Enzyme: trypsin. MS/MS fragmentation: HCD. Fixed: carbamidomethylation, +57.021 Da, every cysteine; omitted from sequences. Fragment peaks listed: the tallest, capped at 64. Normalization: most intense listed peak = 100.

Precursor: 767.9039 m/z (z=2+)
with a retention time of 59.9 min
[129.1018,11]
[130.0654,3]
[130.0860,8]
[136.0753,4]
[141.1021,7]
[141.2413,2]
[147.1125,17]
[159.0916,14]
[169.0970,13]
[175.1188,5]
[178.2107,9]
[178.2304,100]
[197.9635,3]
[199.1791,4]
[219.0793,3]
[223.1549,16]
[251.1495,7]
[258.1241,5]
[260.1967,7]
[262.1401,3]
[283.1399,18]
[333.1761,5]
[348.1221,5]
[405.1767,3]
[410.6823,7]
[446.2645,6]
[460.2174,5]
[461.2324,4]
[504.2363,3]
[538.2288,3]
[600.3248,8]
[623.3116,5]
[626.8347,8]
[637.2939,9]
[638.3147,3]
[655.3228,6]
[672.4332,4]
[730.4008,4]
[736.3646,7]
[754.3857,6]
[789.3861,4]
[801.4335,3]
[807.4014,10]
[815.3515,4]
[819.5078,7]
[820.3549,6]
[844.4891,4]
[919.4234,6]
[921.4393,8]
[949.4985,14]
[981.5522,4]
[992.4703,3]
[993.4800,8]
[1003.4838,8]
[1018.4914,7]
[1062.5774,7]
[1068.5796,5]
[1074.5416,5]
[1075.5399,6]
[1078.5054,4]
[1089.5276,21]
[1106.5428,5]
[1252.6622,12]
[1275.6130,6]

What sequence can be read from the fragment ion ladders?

The 2+ precursor ion, m/z 767.9039, has neutral mass 1533.793 Da.

y series read C-terminus first; origin at water plus a proton (19.018):
y1 147.1125: +128.0947 = K
y2 260.1967: +113.0842 = L/I
y? 844.4891: +584.2924 = a gap (residues unknown)
y? 981.5522: +137.0631 = H
y? 1068.5796: +87.0274 = S
y? 1252.6622: +184.0826 = perhaps P + S (order unknown)
What is left from the last y ion to MH+: 282.14 = a gap (residues unknown)

b ions, from the N-terminus, starting at a proton (1.007):
b2 169.0970: +168.0897 = perhaps A + P (order unknown)
b3 283.1399: +114.0429 = N
b? 820.3549: +537.2150 = a gap (residues unknown)
b? 919.4234: +99.0685 = V
b? 1018.4914: +99.0680 = V
b? 1089.5276: +71.0362 = A
b? 1275.6130: +186.0854 = W
What remains between the final b ion and the whole peptide (MH+, less water)? 241.18 = perhaps K + L/I (order unknown)

The complement of y 844.4891 lies 129.04 from b 820.3549: E

Together the steps give [168.0897]N[184.0826]SHEVVAWLK, with each open stretch written as its mass. L stands for leucine or isoleucine, which have the same mass.

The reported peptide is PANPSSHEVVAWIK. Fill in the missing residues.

The gap of 168.0897 is PA, calculated 168.090.
The gap of 184.0826 is PS, calculated 184.085.
Its calculated mass is 1533.794 Da, and the precursor gives 1533.793.

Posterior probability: 99%
Identified fragments: 129.1018 y1-H2O, 130.0860 y1-NH3, 141.1021 a2, 147.1125 y1, 159.0916 imm. W, 169.0970 b2, 260.1967 y2, 283.1399 b3, 410.6823 b8++, 460.2174 b9++, 538.2288 internal PSSHE, 626.8347 y11++, 637.2939 internal PSSHEV, 638.3147 b12++, 820.3549 b8, 844.4891 y7, 919.4234 b9, 981.5522 y8, 1018.4914 b10, 1068.5796 y9, 1089.5276 b11, 1252.6622 y11, 1275.6130 b12